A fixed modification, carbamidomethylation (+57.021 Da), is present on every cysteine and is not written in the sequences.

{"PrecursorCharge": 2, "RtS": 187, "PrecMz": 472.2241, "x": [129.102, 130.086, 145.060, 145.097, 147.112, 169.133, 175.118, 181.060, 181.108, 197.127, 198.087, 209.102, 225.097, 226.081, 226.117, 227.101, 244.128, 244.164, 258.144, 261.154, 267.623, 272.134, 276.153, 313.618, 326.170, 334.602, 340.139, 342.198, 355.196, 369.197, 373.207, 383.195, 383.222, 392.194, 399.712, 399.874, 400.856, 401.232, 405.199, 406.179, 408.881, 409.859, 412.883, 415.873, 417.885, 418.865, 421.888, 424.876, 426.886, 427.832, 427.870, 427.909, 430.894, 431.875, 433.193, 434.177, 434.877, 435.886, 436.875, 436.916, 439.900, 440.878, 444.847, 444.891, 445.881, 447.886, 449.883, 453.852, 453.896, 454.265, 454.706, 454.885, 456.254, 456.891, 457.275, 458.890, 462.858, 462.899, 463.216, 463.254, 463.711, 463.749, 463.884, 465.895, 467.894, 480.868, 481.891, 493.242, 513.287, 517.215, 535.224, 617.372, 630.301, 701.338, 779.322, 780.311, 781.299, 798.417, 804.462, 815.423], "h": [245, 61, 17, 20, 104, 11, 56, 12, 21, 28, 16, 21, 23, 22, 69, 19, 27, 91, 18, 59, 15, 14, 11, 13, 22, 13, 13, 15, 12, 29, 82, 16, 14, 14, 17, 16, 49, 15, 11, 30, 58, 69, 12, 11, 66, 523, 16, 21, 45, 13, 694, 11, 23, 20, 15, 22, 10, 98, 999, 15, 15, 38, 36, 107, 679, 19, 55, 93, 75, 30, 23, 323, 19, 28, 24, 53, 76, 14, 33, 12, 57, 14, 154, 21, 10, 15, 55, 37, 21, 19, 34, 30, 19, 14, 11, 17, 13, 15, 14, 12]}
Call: QNAHTMNK
ID confidence: 90%
Other possibilities: -
Modifications: none
Error: -0.5 ppm
Cleavages seen: 6 of 7
Species: Mus musculus
Measured neutral mass: 942.434 Da
Order not shown by the fragments: Q1-N2
Fragment matches: {"y(1)-H2O": 129.102, "y(1)": 147.112, "y(1)-NH3": 130.086, "y(2)": 261.154, "parent-NH3²⁺": 463.711, "y(4)": 493.242, "b(5)-NH3": 535.224, "parent-H2O²⁺": 463.216, "y(2)-NH3": 244.128, "b(2)-H2O": 225.097, "b(4)-NH3": 434.177, "b(2)-NH3": 226.081, "y(5)": 630.301, "b(7)-NH3": 780.311, "b(5)-H2O²⁺": 267.623, "b(4)-H2O": 433.193, "y(6)": 701.338, "y(3)": 392.194, "b(7)-H2O": 779.322}

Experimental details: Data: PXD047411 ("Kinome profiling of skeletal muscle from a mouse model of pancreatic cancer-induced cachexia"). In terms of species, the sample is from Mus musculus. The sample: strain: C57BL/6J; material: quadriceps muscle; extract: multiplexed kinase inhibitor bead enrichment. enzyme=trypsin. The instrument was Q Exactive HF, and the fragmentation method was HCD.